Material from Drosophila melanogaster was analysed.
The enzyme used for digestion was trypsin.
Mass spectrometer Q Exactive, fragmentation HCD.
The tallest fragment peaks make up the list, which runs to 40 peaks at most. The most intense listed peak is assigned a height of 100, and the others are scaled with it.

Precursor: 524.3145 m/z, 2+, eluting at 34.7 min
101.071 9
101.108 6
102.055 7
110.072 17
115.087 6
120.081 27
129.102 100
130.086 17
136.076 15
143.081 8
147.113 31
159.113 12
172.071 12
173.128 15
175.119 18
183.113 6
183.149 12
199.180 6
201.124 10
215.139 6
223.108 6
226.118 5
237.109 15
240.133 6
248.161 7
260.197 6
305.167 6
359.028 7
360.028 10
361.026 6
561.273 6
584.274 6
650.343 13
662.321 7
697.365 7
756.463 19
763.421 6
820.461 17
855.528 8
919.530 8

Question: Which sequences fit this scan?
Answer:
1) KVGIAM[Oxidation]TAIK	99%

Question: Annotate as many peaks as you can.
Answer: [(129.102, "y1-H2O"), (147.113, "y1"), (756.463, "y8-CH4SO"), (130.086, "y1-NH3"), (820.461, "y8"), (855.528, "y9-CH4SO"), (919.530, "y9"), (260.197, "y2"), (101.108, "a1")]

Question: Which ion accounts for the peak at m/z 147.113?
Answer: The ion at m/z 147.113 is y1, corresponding to the last residue (K), charge 1+.